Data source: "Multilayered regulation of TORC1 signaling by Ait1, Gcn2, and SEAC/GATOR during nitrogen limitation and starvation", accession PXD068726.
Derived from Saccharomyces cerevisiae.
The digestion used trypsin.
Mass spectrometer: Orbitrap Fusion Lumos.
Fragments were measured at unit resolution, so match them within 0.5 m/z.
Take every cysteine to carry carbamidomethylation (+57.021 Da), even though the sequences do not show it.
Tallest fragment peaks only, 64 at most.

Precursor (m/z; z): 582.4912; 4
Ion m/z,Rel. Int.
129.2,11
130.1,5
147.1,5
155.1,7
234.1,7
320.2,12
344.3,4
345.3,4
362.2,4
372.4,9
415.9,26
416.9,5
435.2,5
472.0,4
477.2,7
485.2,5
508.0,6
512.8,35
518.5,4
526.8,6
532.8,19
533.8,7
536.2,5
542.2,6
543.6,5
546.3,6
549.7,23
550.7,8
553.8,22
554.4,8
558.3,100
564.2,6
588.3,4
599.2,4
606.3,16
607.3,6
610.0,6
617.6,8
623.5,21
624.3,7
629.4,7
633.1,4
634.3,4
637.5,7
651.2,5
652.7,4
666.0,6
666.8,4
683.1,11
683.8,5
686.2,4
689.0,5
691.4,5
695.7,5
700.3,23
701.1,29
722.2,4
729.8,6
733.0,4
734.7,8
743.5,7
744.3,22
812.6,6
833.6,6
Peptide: S[Phospho]IHDESNFERSDSHEDQSK
Probability correct: 85%
Close rivals: SIHDES[Phospho]NFERSDSHEDQSK (confidence 10%); SIHDESNFERS[Phospho]DSHEDQSK (confidence 5%)
Modified residues: phosphorylation on S1
Molecular formula: C90H136N29O42P
Monoisotopic mass: 2325.9135 Da
Error: +9.5 ppm
Intensity explained: 44%
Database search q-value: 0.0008
Species: Saccharomyces cerevisiae
Neutral mass: 2325.936 Da
What each peak is (first sequence):
mz,ion
129.2,y1-H2O
147.1,y1
234.1,y2
320.2,b3-H3PO4
344.3,y3-H2O
362.2,y3
372.4,y6++
415.9,y7++
435.2,b4-H3PO4
477.2,y4
558.3,precursor-H3PO4++++
564.2,b5-H3PO4
588.3,y5-H2O
606.3,y5
607.3,y5 iso1
623.5,b16-H3PO4+++
651.2,b6-H3PO4
683.1,b11-H2O++ or y17+++
700.3,b12-H3PO4++
733.0,y12++